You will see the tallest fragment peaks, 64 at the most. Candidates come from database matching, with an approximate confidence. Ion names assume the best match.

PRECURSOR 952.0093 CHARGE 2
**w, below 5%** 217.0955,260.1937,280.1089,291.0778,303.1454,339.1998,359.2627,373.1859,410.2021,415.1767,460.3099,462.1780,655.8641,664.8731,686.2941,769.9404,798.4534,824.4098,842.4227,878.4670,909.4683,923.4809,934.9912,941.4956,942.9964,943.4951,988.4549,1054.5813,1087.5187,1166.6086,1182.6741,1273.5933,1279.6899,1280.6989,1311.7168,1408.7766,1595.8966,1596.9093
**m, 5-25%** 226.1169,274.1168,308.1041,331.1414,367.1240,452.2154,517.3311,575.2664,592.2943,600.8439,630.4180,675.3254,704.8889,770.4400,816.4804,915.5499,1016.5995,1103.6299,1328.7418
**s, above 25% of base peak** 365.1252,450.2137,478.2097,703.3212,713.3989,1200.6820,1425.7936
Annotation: 260.19 -> y2 +LK, 359.26 -> y3 +V, 460.31 -> y4 +T, 517.33 -> y5 +G, 630.42 -> y6 +L, 816.48 -> y8 +GE, 915.55 -> y9 +V, 1016.60 -> y10 +T, 1103.63 -> y11 +S, 1200.68 -> y12 +P, 600.84 -> y12^2, 1328.74 -> y13 +Q, 664.87 -> y13^2, 1425.79 -> y14 +P, 713.40 -> y14^2, 769.94 -> y15^2 +L, 1595.90 -> y16 +G, 798.45 -> y16^2, 878.47 -> y17^2 +C[Carbamidomethyl], 308.10 -> b2 +FC[Carbamidomethyl], 365.13 -> b3 +G, 478.21 -> b4 +L, 575.27 -> b5 +P, 703.32 -> b6 +Q, 988.45 -> b9 +PST, 1087.52 -> b10 +V, 1273.59 -> b12 +GE, 1182.67 -> y12-H2O, 1311.72 -> y13-NH3, 655.86 -> y13-H2O^2, 1408.78 -> y14-NH3, 704.89 -> y14-NH3^2, 686.29 -> b6-NH3, 280.11 -> a2, 450.21 -> a4, 675.33 -> a6, 943.00 -> parent-H2O^2, 943.50 -> parent-NH3^2, 226.12 -> int PQ, 331.14 -> int C[Carbamidomethyl]GL, 339.20 -> int LPQ, 410.20 -> int PQPS, 770.44 -> y15^2 13C, 1596.91 -> y16 13C
Potential peptides: {"FC[Carbamidomethyl]GLPQPSTVGELGTVLK": 0.99}
Mods: carbamidomethylation on C2
Formula: C85H139N21O26S
Calculated monoisotopic mass: 1901.9921 Da
Matched intensity: 88%
Bond coverage: 15 of 17
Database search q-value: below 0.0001
Organism: Mus musculus

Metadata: Species of origin: Mus musculus. Sample conditions: material: spleen macrophages; health: beta-thalassemia; genotype: Hbbth3/+ (heterozygous beta1/beta2 globin deletion). Peptides were generated by digestion with trypsin. Data acquired on timsTOF Pro 2.